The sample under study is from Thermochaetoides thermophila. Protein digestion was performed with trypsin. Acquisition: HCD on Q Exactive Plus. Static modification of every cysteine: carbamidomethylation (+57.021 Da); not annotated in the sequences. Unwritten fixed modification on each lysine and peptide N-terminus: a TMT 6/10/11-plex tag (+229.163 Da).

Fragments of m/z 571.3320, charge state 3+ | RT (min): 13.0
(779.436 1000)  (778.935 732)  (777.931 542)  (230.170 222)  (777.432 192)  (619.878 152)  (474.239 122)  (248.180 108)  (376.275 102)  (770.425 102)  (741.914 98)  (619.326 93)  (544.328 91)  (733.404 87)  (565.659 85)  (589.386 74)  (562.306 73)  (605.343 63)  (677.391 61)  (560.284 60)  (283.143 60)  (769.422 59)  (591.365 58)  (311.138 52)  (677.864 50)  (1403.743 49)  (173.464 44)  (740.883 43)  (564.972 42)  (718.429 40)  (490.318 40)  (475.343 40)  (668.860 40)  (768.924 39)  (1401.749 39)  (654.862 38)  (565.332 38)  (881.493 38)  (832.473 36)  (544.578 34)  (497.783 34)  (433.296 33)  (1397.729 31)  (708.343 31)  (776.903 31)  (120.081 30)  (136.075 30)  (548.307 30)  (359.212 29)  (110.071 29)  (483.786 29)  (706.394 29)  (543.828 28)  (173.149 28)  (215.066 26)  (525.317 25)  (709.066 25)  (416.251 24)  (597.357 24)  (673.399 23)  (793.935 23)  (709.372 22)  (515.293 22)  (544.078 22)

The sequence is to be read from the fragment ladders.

Precursor record: m/z 571.3320 | charge 3+ | neutral mass 1710.974 Da.

y ions: C-terminus first, starting mass water plus a proton (19.018):
y1 376.275: +357.257 = K(+229.16)
y2 475.343: +99.068 = V
y3 589.386: +114.043 = N
y4 718.429: +129.043 = E
y5 881.493: +163.064 = Y
Gap from the last y ion to MH+: 830.49 = a stretch that the mass alone does not identify

b ladder as read from the N-terminus, with a proton (1.007) as the base:
b1 359.212: +358.205 = E with the terminal +229.16
b2 474.239: +115.027 = D

Joining the ladders at b 474.239 and y 881.493: 357.26 = K(+229.16)

The match is the peptide EDKYENVK. Its calculated mass is 1710.976 Da.

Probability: 0.99
Matched peaks:
y1: 376.275
y2: 475.343
y3: 589.386
y4: 718.429
y5: 881.493
y6^2: 619.878
y7^2: 677.391
b1: 359.212
b2: 474.239
b3^2: 416.251
b4^2: 497.783
b5^2: 562.306
b6^2: 619.326
b7^2: 668.860
precursor-18^3: 565.332
precursor-17^3: 565.659
imm(Y): 136.075
intact tag: 230.170